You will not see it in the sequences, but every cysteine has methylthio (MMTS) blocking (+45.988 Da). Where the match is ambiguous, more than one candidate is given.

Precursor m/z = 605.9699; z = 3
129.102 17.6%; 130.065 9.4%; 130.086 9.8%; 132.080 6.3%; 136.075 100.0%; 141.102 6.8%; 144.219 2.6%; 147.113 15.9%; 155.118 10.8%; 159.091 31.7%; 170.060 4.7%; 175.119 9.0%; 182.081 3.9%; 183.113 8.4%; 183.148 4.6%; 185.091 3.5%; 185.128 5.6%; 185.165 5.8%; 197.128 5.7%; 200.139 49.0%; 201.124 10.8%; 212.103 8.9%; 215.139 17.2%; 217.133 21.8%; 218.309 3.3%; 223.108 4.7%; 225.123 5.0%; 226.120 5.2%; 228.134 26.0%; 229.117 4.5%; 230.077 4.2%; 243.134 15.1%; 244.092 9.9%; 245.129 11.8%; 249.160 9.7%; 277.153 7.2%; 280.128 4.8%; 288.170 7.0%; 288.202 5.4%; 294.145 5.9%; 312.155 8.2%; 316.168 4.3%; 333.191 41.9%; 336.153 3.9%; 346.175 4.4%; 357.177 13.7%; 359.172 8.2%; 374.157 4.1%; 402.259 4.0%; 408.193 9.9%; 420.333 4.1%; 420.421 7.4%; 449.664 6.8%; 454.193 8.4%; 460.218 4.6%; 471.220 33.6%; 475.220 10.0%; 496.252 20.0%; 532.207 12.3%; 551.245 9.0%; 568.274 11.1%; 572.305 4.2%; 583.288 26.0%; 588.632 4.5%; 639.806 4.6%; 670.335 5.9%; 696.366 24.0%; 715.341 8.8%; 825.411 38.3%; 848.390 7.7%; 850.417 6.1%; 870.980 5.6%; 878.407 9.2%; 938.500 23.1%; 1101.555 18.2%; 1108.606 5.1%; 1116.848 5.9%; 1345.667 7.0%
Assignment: NIENPFYIELSYWK, 0.99
Precursor error: -0.0 ppm
Matched intensity: 74%
Cleavages seen: 12 of 13
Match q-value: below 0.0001
Source protein: Uncharacterized protein LOC113469268 (LOC113469268, A0A3Q0J7F0)
Residues: 250-263
Organism: Diaphorina citri
Neutral mass: 1814.888 Da
Annotation: imm Y at 136.075, a2 at 200.139, y2 at 333.191, y6 at 825.411, b4 at 471.220, imm W at 159.091, b2 at 228.134, y4 at 583.288, y5 at 696.366, y7 at 938.500, PF-CO internal at 217.133, y3 at 496.252, y8 at 1101.555, y1-H2O at 129.102, IE-CO internal at 215.139, y1 at 147.113, IE internal at 243.134, b3 at 357.177, PF internal at 245.129, b5 at 568.274, LS internal at 201.124, EN internal at 244.092, PFY internal at 408.193, y1-NH3 at 130.086, YI-CO internal at 249.160, b7 at 878.407, b5-NH3 at 551.245, NP internal at 212.103, b6 at 715.341, b4-NH3 at 454.193, LS-H2O internal at 183.113, NPF internal at 359.172, YI internal at 277.153, y10 at 1345.667, IE-H2O internal at 225.123, y2-NH3 at 316.168

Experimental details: Taxon: Diaphorina citri. The digestion used trypsin. The spectra were recorded on Q Exactive.